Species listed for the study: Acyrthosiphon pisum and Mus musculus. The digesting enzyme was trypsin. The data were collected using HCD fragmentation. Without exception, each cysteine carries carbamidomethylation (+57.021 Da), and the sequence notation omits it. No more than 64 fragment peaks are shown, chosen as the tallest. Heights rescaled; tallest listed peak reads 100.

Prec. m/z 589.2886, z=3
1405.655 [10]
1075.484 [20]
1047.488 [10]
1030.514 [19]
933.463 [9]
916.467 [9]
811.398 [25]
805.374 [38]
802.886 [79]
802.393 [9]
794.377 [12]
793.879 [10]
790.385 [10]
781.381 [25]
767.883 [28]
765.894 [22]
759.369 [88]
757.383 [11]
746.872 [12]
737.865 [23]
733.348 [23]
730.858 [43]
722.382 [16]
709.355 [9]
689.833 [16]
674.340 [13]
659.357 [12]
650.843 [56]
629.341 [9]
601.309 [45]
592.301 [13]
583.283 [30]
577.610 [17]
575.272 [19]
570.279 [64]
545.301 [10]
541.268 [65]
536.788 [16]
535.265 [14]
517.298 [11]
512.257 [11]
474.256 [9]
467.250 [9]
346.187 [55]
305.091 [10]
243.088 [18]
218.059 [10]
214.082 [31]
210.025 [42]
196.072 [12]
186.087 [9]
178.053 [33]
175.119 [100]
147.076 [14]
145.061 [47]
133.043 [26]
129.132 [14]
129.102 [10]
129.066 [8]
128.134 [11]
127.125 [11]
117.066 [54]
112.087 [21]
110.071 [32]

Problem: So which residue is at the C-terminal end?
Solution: Arginine, R.

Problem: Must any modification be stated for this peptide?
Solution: No, nothing to report.

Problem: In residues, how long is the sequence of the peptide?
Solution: 15 residues long.

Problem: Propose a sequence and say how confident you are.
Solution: {"GSSGCVERLEVTCRR": "confident"}

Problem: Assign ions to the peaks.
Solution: imm R-NH3 (112.09) | a2 (117.07) | imm C(cam) (133.04) | b2 (145.06) | y1 (175.12) | b3-H2O (214.08) | int. GC (218.06) | int. SGC (305.09) | y5 2+ (346.19) | y7 2+ (467.25) | y12 3+ (512.26) | y8-NH3 2+ (536.79) | y13 3+ (541.27) | y8 2+ (545.30) | y14 3+ (570.28) | y4-NH3 (575.27) | precursor-H2O 3+ (583.28) | y4 (592.30) | y9-NH3 2+ (601.31) | y10-NH3 2+ (650.84) | y10 2+ (659.36) | y5-NH3 (674.34) | y11-NH3 2+ (730.86) | y12-NH3 2+ (759.37) | y12 2+ (767.88) | y6-H2O (802.39) | y13-NH3 2+ (802.89) | y13 2+ (811.40) | y7-NH3 (916.47) | a10 (1047.49) | b10 (1075.48)